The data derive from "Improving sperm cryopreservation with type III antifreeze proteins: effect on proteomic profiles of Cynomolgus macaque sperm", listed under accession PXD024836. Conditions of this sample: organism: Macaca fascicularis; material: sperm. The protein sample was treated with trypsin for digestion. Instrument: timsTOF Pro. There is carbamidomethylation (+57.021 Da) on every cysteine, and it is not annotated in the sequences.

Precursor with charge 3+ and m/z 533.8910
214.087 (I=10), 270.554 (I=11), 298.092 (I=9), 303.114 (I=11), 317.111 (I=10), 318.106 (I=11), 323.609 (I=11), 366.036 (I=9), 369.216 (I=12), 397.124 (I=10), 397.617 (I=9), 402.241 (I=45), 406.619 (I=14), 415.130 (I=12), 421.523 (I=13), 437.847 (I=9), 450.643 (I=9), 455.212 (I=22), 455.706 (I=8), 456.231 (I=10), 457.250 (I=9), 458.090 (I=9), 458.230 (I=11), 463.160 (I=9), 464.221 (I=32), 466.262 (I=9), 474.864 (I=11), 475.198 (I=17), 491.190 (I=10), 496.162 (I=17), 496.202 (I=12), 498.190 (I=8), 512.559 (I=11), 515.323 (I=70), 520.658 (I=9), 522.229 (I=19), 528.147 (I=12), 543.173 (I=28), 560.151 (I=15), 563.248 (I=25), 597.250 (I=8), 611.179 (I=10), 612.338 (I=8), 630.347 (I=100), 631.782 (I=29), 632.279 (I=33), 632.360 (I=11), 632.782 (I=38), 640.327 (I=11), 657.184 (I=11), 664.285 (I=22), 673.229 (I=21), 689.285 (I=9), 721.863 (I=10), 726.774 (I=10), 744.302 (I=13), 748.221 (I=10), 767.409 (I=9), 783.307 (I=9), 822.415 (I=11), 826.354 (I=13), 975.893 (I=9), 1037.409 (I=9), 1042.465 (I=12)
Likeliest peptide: LCHM[Oxidation]DCHDLLNR
Confidence in the match: 98%
Mods: oxidation on M4
Molecular formula: C63H102N22O21S3
Precursor mass error: -15.0 ppm
Intensity explained: 40%
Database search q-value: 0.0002
Measured neutral mass: 1598.651 Da
Cleavage: one end was not made by the enzyme
What each peak is:
214.087 (I=10) ?, 270.554 (I=11) ?, 298.092 (I=9) ?, 303.114 (I=11) ?, 317.111 (I=10) ?, 318.106 (I=11) ?, 323.609 (I=11) ?, 366.036 (I=9) ?, 369.216 (I=12) ?, 397.124 (I=10) ?, 397.617 (I=9) ?, 402.241 (I=45) y3, 406.619 (I=14) ?, 415.130 (I=12) ?, 421.523 (I=13) ?, 437.847 (I=9) ?, 450.643 (I=9) ?, 455.212 (I=22) y7-H2O++, 455.706 (I=8) y7-NH3++, 456.231 (I=10) ?, 457.250 (I=9) ?, 458.090 (I=9) ?, 458.230 (I=11) ?, 463.160 (I=9) ?, 464.221 (I=32) y7++, 466.262 (I=9) ?, 474.864 (I=11) ?, 475.198 (I=17) ?, 491.190 (I=10) ?, 496.162 (I=17) ?, 496.202 (I=12) y11+++, 498.190 (I=8) ?, 512.559 (I=11) precursor-CH4SO+++, 515.323 (I=70) y4, 520.658 (I=9) ?, 522.229 (I=19) ?, 528.147 (I=12) internal-DCHD, 543.173 (I=28) b8++, 560.151 (I=15) internal-CHM[Oxidation]D, 563.248 (I=25) ?, 597.250 (I=8) ?, 611.179 (I=10) ?, 612.338 (I=8) y5-H2O, 630.347 (I=100) y5, 631.782 (I=29) ?, 632.279 (I=33) ?, 632.360 (I=11) ?, 632.782 (I=38) ?, 640.327 (I=11) ?, 657.184 (I=11) ?, 664.285 (I=22) ?, 673.229 (I=21) b5, 689.285 (I=9) ?, 721.863 (I=10) ?, 726.774 (I=10) ?, 744.302 (I=13) ?, 748.221 (I=10) ?, 767.409 (I=9) y6, 783.307 (I=9) ?, 822.415 (I=11) ?, 826.354 (I=13) ?, 975.893 (I=9) ?, 1037.409 (I=9) ?, 1042.465 (I=12) y8